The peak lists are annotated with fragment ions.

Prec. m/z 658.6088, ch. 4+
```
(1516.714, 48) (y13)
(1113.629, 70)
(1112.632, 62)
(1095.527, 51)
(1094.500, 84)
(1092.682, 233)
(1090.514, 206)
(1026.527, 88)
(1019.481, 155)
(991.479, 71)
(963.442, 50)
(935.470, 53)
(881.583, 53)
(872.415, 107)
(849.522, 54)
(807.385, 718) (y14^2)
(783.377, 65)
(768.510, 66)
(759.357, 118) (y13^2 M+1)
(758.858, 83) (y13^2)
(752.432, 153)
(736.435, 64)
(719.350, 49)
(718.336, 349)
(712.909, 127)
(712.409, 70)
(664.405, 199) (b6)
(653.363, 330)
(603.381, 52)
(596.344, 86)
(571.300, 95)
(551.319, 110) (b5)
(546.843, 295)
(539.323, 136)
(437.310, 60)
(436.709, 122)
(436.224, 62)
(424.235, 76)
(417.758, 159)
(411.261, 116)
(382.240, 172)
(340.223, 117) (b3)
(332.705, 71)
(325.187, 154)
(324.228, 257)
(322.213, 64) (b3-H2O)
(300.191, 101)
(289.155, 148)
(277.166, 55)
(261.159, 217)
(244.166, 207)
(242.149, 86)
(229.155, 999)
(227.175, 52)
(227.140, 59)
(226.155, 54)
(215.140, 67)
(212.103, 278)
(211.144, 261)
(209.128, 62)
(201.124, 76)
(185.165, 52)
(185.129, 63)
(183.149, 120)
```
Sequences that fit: {"(+26)-VLTPNLVAALPPSTHGAGWQLFC(cam)R": "35%"}
Precursor neutral mass: 2630.406 Da

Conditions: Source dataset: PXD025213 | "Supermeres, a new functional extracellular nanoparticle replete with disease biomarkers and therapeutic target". Origin (species): Homo sapiens. Digest: trypsin. Which instrument and fragmentation? Q Exactive Plus and HCD.